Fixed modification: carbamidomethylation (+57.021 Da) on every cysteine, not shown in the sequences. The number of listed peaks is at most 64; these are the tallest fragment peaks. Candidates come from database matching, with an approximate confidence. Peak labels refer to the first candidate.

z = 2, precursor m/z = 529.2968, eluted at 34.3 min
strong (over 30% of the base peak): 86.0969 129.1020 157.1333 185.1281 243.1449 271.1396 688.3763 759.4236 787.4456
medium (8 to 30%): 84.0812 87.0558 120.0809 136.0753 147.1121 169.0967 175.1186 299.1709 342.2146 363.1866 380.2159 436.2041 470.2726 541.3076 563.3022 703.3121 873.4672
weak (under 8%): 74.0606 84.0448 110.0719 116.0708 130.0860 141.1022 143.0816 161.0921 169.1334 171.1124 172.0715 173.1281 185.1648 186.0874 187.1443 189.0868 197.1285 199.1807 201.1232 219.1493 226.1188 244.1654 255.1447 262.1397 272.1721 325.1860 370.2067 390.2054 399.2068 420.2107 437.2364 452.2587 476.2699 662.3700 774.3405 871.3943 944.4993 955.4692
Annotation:
- y1 +K, 147.11
- y2 +D, 262.14
- y3 +T, 363.19
- y4 +L, 476.27
- y5 +S, 563.30
- y6 +V, 662.37
- y7 +P, 759.42
- y7^2+, 380.22
- y8 +N, 873.47
- y8^2+, 437.24
- y9 +A, 944.50
- b2 +LA, 185.13
- b3 +N, 299.17
- y1-H2O, 129.10
- y1-NH3, 130.09
- a2, 157.13
- immonium T, 74.06
- immonium K-NH3, 84.08
- immonium L/I, 86.10
- immonium N, 87.06
Likeliest peptide: LANPVSLTDK
Match probability: 99%
Competing matches: none
Intensity explained: 45%
Cleavages seen: 9 of 9
Observed mass: 1056.579 Da

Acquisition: Cleavage enzyme: trypsin.